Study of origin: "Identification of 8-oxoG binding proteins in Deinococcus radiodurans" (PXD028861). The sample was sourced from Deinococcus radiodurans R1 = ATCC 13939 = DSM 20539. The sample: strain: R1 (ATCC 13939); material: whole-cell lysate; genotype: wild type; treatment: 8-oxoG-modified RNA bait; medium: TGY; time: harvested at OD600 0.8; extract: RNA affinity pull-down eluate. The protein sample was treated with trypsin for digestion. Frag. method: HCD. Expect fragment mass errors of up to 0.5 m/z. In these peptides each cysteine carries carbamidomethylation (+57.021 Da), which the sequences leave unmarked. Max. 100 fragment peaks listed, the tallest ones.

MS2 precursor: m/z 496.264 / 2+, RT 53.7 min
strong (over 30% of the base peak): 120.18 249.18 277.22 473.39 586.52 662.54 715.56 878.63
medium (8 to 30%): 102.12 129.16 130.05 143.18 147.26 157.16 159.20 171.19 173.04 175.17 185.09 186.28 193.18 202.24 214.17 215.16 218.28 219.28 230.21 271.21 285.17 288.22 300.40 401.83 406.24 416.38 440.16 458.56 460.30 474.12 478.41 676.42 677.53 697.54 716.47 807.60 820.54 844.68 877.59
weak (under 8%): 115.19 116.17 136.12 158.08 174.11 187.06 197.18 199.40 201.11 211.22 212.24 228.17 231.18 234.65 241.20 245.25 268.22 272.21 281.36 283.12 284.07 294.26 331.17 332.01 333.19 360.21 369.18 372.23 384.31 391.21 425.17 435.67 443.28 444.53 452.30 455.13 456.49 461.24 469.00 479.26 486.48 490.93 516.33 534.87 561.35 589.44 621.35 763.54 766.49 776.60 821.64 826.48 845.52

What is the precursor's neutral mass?
990.513 Da. Working: subtract the proton mass 1.00728 from the m/z, then multiply by 2.

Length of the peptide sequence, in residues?
Residues: 9.

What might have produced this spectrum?
1. FEELGGAIR (very strong, 99%)

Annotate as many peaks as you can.
m/z 175.17: y1
m/z 288.22: y2
m/z 416.38: y4
m/z 473.39: y5
m/z 586.52: y6
m/z 715.56: y7
m/z 844.68: y8
m/z 277.22: b2
m/z 406.24: b3
m/z 157.16: y1-H2O
m/z 697.54: y7-H2O
m/z 826.48: y8-H2O
m/z 249.18: a2
m/z 676.42: a7
m/z 716.47: y7 isotope
m/z 845.52: y8 isotope

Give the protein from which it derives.
Phytoene dehydrogenase (DR_0861, Q9RW08), residues 274 to 282.

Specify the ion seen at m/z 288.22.
m/z 288.22 is due to y2, that is, the last 2 residues (IR), charge 1+.

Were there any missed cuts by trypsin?
It has none.

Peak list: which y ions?
y1, y2, y4, y5, y6, y7 and y8.